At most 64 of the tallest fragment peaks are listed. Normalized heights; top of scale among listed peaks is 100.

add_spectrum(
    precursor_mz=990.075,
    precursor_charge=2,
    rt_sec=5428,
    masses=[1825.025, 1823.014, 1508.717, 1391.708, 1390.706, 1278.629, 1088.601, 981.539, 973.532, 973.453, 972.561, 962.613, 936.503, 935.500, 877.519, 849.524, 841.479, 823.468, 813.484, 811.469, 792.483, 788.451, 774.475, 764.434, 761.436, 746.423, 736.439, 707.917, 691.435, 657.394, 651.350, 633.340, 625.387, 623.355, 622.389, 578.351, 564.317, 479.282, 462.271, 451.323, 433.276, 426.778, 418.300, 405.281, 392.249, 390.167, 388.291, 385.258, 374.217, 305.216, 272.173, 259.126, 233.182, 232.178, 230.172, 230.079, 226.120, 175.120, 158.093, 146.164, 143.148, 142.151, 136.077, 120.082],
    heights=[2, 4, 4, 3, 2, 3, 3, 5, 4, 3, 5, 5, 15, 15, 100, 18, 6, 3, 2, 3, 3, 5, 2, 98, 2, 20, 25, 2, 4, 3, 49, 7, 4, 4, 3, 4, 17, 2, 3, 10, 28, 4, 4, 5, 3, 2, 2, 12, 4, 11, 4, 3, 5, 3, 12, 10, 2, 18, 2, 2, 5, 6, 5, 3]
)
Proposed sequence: (+304.21)-SSVLTVSNVYSSK(+304.21) [90%]
PTMs: a TMTpro tag on the N-terminus and a TMTpro tag on K13; Calculated monoisotopic mass: 1978.1232 Da; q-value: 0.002; Stretches of unproven order: S7-V9
Fragment annotation:
136.077,imm Y
305.216,cleaved tag
392.249,b1+
451.323,y1+
479.282,b2+
578.351,b3+
625.387,y3+
691.435,b4+
774.475,b5-H2O+
788.451,y4+
792.483,b5+
1088.601,y7+

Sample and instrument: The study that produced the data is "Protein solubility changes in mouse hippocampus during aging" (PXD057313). The sample was obtained from Mus musculus. Experimental condition: run type: fraction series; material: hippocampus; fraction: 11. Proteins were cut into peptides with trypsin. Tandem mass spectra were obtained on Orbitrap Exploris 480 by means of HCD fragmentation.